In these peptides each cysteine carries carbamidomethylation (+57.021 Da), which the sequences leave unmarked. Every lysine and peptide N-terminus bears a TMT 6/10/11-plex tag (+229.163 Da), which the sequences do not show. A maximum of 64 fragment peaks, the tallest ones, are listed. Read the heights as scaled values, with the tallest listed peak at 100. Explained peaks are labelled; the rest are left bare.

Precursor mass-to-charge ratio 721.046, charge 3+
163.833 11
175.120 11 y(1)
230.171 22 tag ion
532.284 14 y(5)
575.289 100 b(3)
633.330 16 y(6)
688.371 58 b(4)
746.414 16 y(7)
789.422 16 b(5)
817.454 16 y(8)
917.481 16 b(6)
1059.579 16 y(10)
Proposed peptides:
1) ETDITQNALEALTGSNVR (0.99)
Modifications: only the fixed ones; Elemental formula: C87[13C]4H154N25[15N]O34; Matched intensity: 97%; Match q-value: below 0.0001; Protein: NADPH:adrenodoxin oxidoreductase, mitochondrial (fdxr, E7FB58); Location: 205-222; Species: Danio rerio; Observed mass: 2160.116 Da; Residues the ladder does not order: E1-D3, N7-A8, L9-E10, G14-V17

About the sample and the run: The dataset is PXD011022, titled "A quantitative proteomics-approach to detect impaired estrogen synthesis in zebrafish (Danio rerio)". The biological source of the sample is Danio rerio. The sample: material: testis; time: 21 days exposure. The protease here was trypsin. The spectra were recorded on Q Exactive.